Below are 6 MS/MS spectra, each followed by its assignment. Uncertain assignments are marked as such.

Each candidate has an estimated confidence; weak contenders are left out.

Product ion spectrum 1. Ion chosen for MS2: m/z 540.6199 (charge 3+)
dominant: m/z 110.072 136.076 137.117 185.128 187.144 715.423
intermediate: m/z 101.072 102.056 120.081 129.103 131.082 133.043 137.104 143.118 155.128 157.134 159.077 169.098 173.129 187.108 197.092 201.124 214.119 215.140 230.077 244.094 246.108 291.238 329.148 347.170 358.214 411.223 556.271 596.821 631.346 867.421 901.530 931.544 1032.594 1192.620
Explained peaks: 155.128 = y1 +K(+8.01), 291.238 = y2 +K(+8.01), 931.544 = y8, 1032.594 = y9 +T, 1192.620 = y10 +C(+57.02), 596.821 = y10²⁺, 214.119 = b2 +VN, 329.148 = b3 +D, 137.117 = y1-H2O, 197.092 = b2-NH3, 101.072 = imm Q, 133.043 = imm C(cam)
Peptide call: VNDVC(+57.02)TNGQDLIK(+8.01)K(+8.01), fairly confident, 90%

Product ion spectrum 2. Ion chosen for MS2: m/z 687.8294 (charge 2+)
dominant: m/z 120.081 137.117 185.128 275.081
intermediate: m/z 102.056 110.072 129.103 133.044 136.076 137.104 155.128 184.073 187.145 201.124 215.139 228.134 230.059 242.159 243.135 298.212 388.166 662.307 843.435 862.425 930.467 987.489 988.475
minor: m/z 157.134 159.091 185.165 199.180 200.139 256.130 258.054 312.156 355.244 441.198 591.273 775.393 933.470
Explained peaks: 155.128 = y1 +K(+8.01), 242.159 = y2 +S, 355.244 = y3 +L, 843.435 = y7, 930.467 = y8 +S, 987.489 = y9 +G, 275.081 = b2 +C(+57.02)N, 388.166 = b3 +L, 137.117 = y1-H2O, 258.054 = b2-NH3, 133.044 = a1, 102.056 = imm E, 120.081 = imm F
Peptide call: C(+57.02)NLGSPEDFLSK(+8.01), confident, 99%

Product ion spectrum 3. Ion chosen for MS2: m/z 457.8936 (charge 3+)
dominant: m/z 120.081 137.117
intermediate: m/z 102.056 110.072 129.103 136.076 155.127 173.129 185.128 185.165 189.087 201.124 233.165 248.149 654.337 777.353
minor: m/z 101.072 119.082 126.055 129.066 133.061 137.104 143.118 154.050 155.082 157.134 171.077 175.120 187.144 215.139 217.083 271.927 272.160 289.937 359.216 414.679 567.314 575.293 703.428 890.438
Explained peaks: 155.127 = y1 +K(+8.01), 359.216 = y3 +GF, 575.293 = y5 +SE, 777.353 = y7 +SD, 890.438 = y8 +I, 217.083 = b2 +SE, 137.117 = y1-H2O, 189.087 = a2, 102.056 = imm E, 120.081 = imm F
Peptide call: SEEK(+8.01)ISDSEGFK(+8.01), fairly confident, 90%

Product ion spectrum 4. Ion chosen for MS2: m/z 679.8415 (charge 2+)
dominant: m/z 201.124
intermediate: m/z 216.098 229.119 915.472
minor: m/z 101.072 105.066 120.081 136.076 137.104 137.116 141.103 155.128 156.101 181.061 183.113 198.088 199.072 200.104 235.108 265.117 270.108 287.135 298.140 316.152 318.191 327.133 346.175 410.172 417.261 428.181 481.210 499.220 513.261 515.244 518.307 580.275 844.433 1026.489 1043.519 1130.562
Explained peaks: 155.128 = y1 +K(+8.01), 318.191 = y2 +Y, 417.261 = y3 +V, 518.307 = y4 +T, 844.433 = y6 +YY, 915.472 = y7 +A, 1043.519 = y8 +Q, 1130.562 = y9 +S, 229.119 = b2 +DI, 316.152 = b3 +S, 515.244 = b5 +QA, 137.116 = y1-H2O, 513.261 = y8-H2O²⁺, 298.140 = b3-H2O, 201.124 = a2, 198.088 = int SQ-H2O, 200.104 = int QA, 216.098 = int SQ, 235.108 = int AY, 265.117 = int YT, 287.135 = int SQA, 327.133 = int YY, 410.172 = int YYT-H2O, 428.181 = int YYT, 499.220 = int AYYT, 101.072 = imm Q, 136.076 = imm Y
Peptide call: DISQAYYTVYK(+8.01), confident, 99%

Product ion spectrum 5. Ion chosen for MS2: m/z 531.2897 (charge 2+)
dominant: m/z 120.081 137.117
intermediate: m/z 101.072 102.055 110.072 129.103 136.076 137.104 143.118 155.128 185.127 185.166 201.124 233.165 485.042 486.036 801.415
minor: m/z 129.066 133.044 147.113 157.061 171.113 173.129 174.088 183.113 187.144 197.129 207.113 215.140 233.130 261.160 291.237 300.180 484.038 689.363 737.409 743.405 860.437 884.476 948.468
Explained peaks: 155.128 = y1 +K(+8.01), 291.237 = y2 +K(+8.01), 801.415 = y6, 261.160 = b2 +LF, 137.117 = y1-H2O, 233.165 = a2, 102.055 = imm E, 120.081 = imm F, 136.076 = imm Y
Peptide call: LFEM(+15.99)AYK(+8.01)K(+8.01), leaning, 65%

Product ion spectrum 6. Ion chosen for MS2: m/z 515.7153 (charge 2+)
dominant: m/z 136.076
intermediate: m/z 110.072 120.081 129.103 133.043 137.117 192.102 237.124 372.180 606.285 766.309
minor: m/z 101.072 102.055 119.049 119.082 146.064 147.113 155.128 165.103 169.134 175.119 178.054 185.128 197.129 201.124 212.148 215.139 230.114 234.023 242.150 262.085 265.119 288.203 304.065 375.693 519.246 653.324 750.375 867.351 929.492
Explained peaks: 155.128 = y1 +K(+8.01), 212.148 = y2 +G, 372.180 = y3 +C(+57.02), 519.246 = y4 +F, 606.285 = y5 +S, 766.309 = y6 +C(+57.02), 867.351 = y7 +T, 265.119 = b2 +YT, 137.117 = y1-H2O, 237.124 = a2, 262.085 = int TC(+57.02), 120.081 = imm F, 133.043 = imm C(cam), 136.076 = imm Y
Peptide call: YTC(+57.02)SFC(+57.02)GK(+8.01), confident, 99%

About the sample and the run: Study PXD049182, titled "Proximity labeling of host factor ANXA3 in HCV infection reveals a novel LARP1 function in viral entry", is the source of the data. Experimental condition: organism: Homo sapiens; hepatitis C virus; strain: Huh7.5; material: cell lysate streptavidin pull-down; extract: biotinylated proteins, streptavidin enrichment, in-gel trypsin digest. Digestion enzyme: trypsin. Spectra from Q Exactive, fragmentation method HCD.